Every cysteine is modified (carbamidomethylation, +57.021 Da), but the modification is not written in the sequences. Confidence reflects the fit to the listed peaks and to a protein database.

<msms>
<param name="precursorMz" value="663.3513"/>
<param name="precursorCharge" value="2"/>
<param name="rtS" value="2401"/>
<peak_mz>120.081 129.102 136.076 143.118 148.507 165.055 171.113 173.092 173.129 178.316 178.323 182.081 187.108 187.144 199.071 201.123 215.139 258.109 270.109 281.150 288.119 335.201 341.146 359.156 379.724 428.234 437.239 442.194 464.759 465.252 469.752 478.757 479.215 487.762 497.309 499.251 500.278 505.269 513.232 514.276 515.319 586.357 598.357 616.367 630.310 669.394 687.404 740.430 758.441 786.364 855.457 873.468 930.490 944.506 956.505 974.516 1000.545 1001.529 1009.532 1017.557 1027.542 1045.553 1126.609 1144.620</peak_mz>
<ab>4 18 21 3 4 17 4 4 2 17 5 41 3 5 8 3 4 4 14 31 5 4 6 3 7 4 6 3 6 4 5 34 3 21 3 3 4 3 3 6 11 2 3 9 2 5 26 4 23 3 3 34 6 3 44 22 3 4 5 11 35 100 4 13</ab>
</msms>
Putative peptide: KLSSVTAADTAVY
Certainty: very strong
PTMs: none | Bonds covered: 8 of 12 | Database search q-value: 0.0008 | Observed mass: 1324.688 Da
Identified fragments: imm Y at 136.076; int. AV-CO at 143.118; int. AV at 171.113; int. TA at 173.092; int. LS-CO at 173.129; y1 at 182.081; int. SV at 187.108; int. LS at 201.123; int. AAD at 258.109; int. ADT-H2O at 270.109; y2 at 281.150; int. ADT at 288.119; b7-H2O^2 at 335.201; int. TAAD at 359.156; b8^2 at 379.724; b9-H2O^2 at 428.234; b9^2 at 437.239; b10-H2O^2 at 478.757; b10^2 at 487.762; b5-H2O at 497.309; b11-H2O^2 at 514.276; b5 at 515.319; b6-H2O at 598.357; b6 at 616.367; b7-H2O at 669.394; b7 at 687.404; b8-H2O at 740.430; b8 at 758.441; b9-H2O at 855.457; b9 at 873.468; b10-H2O at 956.505; b10 at 974.516; a11 at 1017.557; b11-H2O at 1027.542; b11 at 1045.553; b12-H2O at 1126.609; b12 at 1144.620

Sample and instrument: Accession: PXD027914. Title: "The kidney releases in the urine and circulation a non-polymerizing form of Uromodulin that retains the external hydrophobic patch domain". The material is from Homo sapiens. Experimental condition: method: Orbitrap Fusion Lumos, chymotrypsin digest, EThcD. Cleavage enzyme: chymotrypsin. Fragmentation method: HCD.